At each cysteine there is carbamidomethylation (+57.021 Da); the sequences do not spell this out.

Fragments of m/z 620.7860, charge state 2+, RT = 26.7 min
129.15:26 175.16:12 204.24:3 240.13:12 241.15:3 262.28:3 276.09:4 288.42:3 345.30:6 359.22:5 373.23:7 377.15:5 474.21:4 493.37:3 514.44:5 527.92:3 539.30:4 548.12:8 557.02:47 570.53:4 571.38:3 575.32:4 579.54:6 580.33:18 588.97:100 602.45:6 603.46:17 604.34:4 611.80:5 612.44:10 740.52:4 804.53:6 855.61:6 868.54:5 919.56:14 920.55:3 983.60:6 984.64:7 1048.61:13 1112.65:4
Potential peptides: {"KEDM[Oxidation]SM[Oxidation]QAIR": "confident"}
Calculated mass: 1239.5588 Da | Error: -1.1 ppm | Explained intensity: 33% | Bond coverage: 6 of 9 | Precursor neutral mass: 1239.557 Da
Annotation: y1 (175.16) | y2 (288.42) | y3 (359.22) | y7 (868.54) | y8 (983.60) | y9 (1112.65) | y9²⁺ (557.02) | b3 (373.23) | y9-H2O²⁺ (548.12) | b2-H2O (240.13) | b9-H2O (1048.61) | a3 (345.30) | p-H2O²⁺ (611.80)

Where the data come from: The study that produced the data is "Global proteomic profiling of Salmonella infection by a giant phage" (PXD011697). The sample: organism: Salmonella enterica serovar Typhimurium; material: cells; medium: M9CA medium with glucose. Peptides were generated by digestion with trypsin. Spectra from Orbitrap Fusion Lumos. Expect fragment mass errors of up to 0.5 m/z.